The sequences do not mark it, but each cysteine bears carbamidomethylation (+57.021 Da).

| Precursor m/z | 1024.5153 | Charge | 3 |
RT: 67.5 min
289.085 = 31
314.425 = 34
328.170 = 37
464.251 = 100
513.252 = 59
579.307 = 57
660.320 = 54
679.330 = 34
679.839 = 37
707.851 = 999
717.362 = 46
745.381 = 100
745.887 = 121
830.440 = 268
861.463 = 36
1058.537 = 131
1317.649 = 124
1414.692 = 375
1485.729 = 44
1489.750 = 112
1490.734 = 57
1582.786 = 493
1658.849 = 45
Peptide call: unidentified

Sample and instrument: The sample derives from Caulobacter vibrioides. The sample: strain: NA1000 derivative; material: cells; extract: anti-FLAG co-immunoprecipitation after formaldehyde crosslinking. Enzyme: trypsin. Which instrument and fragmentation? Q Exactive Plus and HCD.